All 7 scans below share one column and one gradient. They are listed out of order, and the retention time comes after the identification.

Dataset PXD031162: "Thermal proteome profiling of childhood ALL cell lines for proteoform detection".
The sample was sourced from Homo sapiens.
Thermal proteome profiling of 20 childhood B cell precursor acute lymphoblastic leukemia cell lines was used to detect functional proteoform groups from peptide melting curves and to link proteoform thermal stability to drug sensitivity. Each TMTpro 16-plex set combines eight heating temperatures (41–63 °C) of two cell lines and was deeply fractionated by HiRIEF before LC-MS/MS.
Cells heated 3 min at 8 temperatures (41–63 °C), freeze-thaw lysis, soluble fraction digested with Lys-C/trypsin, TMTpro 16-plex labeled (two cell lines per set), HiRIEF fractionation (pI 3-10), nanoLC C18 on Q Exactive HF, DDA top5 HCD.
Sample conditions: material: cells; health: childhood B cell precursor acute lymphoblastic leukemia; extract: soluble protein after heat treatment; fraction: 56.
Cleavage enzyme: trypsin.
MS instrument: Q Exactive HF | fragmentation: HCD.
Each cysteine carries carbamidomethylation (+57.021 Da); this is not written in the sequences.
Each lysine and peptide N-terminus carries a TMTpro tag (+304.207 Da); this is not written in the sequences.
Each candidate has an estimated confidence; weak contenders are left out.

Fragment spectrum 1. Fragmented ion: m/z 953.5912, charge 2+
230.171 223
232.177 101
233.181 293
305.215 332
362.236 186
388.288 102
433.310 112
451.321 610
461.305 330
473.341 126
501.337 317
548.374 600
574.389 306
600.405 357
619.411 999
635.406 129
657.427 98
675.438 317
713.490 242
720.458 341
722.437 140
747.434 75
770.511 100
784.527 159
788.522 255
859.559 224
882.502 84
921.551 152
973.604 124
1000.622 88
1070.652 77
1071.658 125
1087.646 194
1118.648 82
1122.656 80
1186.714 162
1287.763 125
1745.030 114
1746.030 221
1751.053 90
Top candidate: GVLTLANNVTPAK (99%)
Fragment ions: 451.321: y1, 619.411: y3, 720.458: y4, 1118.648: y8, 362.236: b1, 461.305: b2, 574.389: b3, 675.438: b4, 788.522: b5, 859.559: b6, 973.604: b7, 1087.646: b8, 1186.714: b9, 1287.763: b10, 657.427: b4-H2O, 770.511: b5-H2O, 433.310: a2, 305.215: tag ion
Elution time: 45.4 minutes

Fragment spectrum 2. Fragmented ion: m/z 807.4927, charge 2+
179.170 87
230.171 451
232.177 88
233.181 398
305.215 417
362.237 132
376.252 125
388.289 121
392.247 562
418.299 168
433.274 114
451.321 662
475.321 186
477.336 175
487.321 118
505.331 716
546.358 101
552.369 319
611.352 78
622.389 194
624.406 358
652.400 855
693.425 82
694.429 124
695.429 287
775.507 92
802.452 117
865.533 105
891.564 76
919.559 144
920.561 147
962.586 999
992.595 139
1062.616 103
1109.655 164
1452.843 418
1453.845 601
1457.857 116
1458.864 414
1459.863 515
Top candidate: SLFPGLE(me)TK (90%)
Fragment ions: 451.321: y1, 552.369: y2, 695.429: y3, 865.533: y5, 433.274: y5 2+, 962.586: y6, 1109.655: y7, 392.247: b1, 505.331: b2, 652.400: b3, 919.559: b6, 1062.616: b7, 487.321: b2-H2O, 477.336: a2, 624.406: a3, 891.564: a6, 305.215: tag ion, 920.561: b6 13C
Elution time: 50.1 minutes

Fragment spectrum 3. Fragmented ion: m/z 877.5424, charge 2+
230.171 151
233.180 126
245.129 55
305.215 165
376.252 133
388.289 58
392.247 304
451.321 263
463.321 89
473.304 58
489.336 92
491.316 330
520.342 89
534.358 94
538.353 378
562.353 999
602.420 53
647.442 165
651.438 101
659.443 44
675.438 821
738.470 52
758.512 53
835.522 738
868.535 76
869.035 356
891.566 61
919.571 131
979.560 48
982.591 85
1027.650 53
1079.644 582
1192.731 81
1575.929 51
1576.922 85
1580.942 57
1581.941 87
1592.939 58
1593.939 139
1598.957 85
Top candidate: SVALPFPSISK (99%)
Fragment ions: 451.321: y1, 538.353: y2, 651.438: y3, 738.470: y4, 835.522: y5, 982.591: y6, 1079.644: y7, 1192.731: y8, 392.247: b1, 491.316: b2, 562.353: b3, 675.438: b4, 520.342: y2-H2O, 473.304: b2-H2O, 463.321: a2, 534.358: a3, 647.442: a4, 868.535: p-H2O 2+, 869.035: p-NH3 2+, 245.129: PF internal, 305.215: tag ion
Elution time: 51.7 minutes

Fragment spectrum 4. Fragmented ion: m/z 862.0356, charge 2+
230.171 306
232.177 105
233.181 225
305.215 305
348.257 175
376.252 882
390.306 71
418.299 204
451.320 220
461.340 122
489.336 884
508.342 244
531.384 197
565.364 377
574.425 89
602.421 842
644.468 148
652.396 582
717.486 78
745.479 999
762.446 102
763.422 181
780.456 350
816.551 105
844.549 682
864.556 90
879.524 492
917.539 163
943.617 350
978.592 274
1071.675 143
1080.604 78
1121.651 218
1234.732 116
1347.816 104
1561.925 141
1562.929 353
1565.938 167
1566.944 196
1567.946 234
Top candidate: ALLE(me)VVQSGGK (90%)
Fragment ions: 451.320: y1, 508.342: y2, 565.364: y3, 652.396: y4, 780.456: y5, 879.524: y6, 978.592: y7, 1121.651: y8, 1234.732: y9, 1347.816: y10, 376.252: b1, 489.336: b2, 602.421: b3, 745.479: b4, 844.549: b5, 943.617: b6, 1071.675: b7, 762.446: y5-H2O, 763.422: y5-NH3, 348.257: a1, 461.340: a2, 574.425: a3, 717.486: a4, 816.551: a5, 305.215: tag ion
Elution time: 48.3 minutes

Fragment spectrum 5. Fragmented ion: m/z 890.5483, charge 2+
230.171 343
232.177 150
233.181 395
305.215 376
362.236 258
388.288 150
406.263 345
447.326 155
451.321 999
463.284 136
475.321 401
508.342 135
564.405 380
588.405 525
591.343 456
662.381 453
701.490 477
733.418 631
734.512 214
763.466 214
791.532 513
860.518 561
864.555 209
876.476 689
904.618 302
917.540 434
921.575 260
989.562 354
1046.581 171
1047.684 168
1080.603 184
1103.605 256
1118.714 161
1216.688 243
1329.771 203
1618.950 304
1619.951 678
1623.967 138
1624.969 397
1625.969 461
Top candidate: TGQAAE(me)LGGLLK (90%)
Fragment ions: 451.321: y1, 564.405: y2, 734.512: y4, 791.532: y5, 904.618: y6, 1047.684: y7, 1118.714: y8, 406.263: b1, 463.284: b2, 591.343: b3, 662.381: b4, 733.418: b5, 876.476: b6, 989.562: b7, 1046.581: b8, 1103.605: b9, 1216.688: b10, 1329.771: b11, 305.215: tag ion
Elution time: 47.4 minutes

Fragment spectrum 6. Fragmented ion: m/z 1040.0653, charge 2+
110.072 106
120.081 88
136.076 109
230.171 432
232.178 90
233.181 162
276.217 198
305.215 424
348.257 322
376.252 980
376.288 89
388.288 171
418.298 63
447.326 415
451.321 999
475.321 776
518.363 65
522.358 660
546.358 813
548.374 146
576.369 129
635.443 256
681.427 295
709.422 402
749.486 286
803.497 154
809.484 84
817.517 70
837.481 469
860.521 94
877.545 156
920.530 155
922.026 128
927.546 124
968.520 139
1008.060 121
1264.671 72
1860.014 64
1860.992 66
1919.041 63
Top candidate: AVAYQM(ox)W(diox)QNLAK (90%)
Fragment ions: 451.321: y1, 522.358: y2, 635.443: y3, 749.486: y4, 877.545: y5, 376.252: b1, 475.321: b2, 546.358: b3, 709.422: b4, 837.481: b5, 860.521: y5-NH3, 348.257: a1, 447.326: a2, 518.363: a3, 681.427: a4, 809.484: a5, 1008.060: p-CH4SO 2+, 136.076: Imm-Y, 305.215: tag ion
Elution time: 51.2 minutes

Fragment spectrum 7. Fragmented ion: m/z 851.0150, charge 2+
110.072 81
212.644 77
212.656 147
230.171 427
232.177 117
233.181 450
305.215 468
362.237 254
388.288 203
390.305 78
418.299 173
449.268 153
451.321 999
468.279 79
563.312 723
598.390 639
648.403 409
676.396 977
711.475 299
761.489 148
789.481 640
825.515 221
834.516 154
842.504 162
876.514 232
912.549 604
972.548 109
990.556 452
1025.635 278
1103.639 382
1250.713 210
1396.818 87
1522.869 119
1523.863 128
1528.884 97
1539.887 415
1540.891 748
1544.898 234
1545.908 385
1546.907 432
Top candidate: GSNIISNLFK (99%)
Fragment ions: 451.321: y1, 598.390: y2, 711.475: y3, 825.515: y4, 912.549: y5, 1025.635: y6, 362.237: b1, 449.268: b2, 563.312: b3, 676.396: b4, 789.481: b5, 876.514: b6, 990.556: b7, 1103.639: b8, 1250.713: b9, 972.548: b7-H2O, 648.403: a4, 761.489: a5, 842.504: p-NH3 2+, 305.215: tag ion
Elution time: 52.1 minutes